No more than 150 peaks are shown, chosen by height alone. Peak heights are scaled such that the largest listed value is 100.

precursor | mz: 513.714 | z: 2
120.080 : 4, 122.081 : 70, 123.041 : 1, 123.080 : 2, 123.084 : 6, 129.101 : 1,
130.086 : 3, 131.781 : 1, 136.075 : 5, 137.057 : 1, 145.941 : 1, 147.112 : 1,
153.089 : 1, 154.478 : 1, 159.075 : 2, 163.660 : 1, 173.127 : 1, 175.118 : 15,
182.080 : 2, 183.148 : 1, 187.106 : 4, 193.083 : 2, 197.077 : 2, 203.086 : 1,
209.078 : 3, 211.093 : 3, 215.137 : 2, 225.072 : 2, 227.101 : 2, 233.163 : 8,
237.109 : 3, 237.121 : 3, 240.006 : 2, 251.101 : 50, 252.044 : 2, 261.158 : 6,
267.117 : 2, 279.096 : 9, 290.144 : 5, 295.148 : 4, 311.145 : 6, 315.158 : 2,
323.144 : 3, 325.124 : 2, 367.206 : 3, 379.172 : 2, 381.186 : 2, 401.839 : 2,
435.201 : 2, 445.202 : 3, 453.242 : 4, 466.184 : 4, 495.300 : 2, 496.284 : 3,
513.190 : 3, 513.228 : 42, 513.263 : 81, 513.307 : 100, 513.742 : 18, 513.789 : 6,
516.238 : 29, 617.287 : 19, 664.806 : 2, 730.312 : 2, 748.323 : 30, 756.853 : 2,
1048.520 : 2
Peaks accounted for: 136.075 = Y immonium | 175.118 = y1+ | 227.101 = PE internal | 251.101 = a2+ | 279.096 = b2+ | 290.144 = y2+ | 516.238 = y4+ | 617.287 = y5+ | 730.312 = y6-H2O+ | 748.323 = y6+
Call: DYMTPEDR [0.99]
Mods: none
Cleavages seen: 5 of 7
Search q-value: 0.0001
Precursor neutral mass: 1025.413 Da

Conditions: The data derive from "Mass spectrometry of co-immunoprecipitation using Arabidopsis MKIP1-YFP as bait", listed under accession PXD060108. Organism of origin: Arabidopsis thaliana. Sample details: strain: Col-0; extract: anti-YFP co-immunoprecipitate. The peptides come from proteins digested with trypsin. MS instrument: Q Exactive. Fragments with a clear isotope pattern were recalculated as singly charged ions.